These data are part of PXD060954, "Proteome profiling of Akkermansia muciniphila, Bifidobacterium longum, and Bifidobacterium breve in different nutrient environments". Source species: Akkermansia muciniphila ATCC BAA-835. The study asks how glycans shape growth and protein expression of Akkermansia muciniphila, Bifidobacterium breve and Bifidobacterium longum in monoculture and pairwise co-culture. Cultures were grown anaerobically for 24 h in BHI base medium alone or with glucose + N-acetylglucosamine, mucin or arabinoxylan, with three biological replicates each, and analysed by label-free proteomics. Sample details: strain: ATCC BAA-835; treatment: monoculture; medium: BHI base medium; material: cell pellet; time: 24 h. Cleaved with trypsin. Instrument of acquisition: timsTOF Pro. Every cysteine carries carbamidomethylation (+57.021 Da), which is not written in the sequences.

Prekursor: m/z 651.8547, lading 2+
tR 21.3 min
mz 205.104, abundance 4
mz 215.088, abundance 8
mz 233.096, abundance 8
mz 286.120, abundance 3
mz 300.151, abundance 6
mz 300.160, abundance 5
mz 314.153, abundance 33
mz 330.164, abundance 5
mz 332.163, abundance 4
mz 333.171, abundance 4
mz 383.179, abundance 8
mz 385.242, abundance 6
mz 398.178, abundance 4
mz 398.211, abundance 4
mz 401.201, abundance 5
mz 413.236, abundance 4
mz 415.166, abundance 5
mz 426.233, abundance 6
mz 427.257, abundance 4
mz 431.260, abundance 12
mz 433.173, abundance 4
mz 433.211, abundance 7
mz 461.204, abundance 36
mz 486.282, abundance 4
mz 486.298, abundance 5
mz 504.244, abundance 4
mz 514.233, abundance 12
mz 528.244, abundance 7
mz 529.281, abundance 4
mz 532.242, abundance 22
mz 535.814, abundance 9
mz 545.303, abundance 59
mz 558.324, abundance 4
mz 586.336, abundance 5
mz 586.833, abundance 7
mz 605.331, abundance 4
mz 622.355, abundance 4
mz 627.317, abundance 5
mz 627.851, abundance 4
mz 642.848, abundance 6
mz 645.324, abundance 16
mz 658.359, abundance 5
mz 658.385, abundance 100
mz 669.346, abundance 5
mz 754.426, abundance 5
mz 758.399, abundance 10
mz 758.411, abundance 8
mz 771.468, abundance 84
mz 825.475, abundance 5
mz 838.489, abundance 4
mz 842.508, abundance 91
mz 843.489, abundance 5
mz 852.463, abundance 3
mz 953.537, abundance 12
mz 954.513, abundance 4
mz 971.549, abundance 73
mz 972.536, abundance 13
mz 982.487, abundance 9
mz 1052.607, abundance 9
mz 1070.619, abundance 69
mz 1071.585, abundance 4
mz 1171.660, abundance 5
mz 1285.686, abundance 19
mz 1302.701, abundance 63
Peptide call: MTVEALLNQVGK
Conf.: 99%
Runners-up: n/a
PTMs: none | Chemical formula: C56H99N15O18S | Monoisotopic mass: 1301.7013 Da | Share of listed intensity explained: 82% | Bond coverage: 8 of 11 | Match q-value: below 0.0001
Peaks accounted for: y_4 at 431.260; y_5 at 545.303; y_6 at 658.385; y_7 at 771.468; y_8 at 842.508; y_9 at 971.549; y_9++ at 486.282; y_10 at 1070.619; y_10++ at 535.814; y_11 at 1171.660; y_11++ at 586.336; b_2 at 233.096; b_3 at 332.163; b_4 at 461.204; b_5 at 532.242; b_6 at 645.324; b_7 at 758.411; y_8-NH3 at 825.475; y_9-H2O at 953.537; y_9-NH3 at 954.513; y_10-H2O at 1052.607; b_2-H2O at 215.088; b_3-H2O at 314.153; b_5-H2O at 514.233; b_6-H2O at 627.317; a_4 at 433.211; a_5 at 504.244; precursor-H2O++ at 642.848; precursor at 1302.701; internal TVE at 330.164; internal TVEA at 401.201; internal VEAL at 413.236; internal EALL at 427.257; y_11++ isotope at 586.833